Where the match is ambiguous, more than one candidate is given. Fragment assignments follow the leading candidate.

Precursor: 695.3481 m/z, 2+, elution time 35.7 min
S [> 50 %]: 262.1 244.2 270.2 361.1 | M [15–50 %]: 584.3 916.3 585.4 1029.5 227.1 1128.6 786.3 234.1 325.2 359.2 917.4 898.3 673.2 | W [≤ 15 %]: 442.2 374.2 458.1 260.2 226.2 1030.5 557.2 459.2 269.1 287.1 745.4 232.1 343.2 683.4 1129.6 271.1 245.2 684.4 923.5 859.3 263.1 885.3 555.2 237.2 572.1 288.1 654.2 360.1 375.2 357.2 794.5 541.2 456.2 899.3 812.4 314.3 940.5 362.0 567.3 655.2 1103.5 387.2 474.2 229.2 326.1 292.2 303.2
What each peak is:
227.1,y2-NH3
234.1,a2
244.2,y2
262.1,b2
343.2,b3-H2O
359.2,y3
361.1,b3
362.0,b3 13C
456.2,b4-H2O
458.1,y4
474.2,b4
557.2,y5
745.4,y7
859.3,y8
916.3,y9
917.4,y9 13C
1029.5,y10
1030.5,y10 13C
1128.6,y11
1129.6,y11 13C
Assignment: TC[Carbamidomethyl]VIGNGMVVDPK, 0.99
Modified residues: carbamidomethylation on C2 | Error: +1.8 ppm | Intensity explained: 50% | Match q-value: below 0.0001 | Protein match: Adenylosuccinate synthetase (purA, P29726) | Location: 65-77 | Neutral mass: 1388.682 Da

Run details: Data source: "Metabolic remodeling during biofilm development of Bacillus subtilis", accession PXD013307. Species: Bacillus subtilis subsp. subtilis NCIB 3610 = ATCC 6051 = DSM 10. Conditions of this sample: strain: NCIB 3610; material: pellicle biofilm cells; time: 32 h. For digestion, trypsin was used. For these spectra the fragmentation method was HCD. Expect fragment mass errors of up to 0.5 m/z.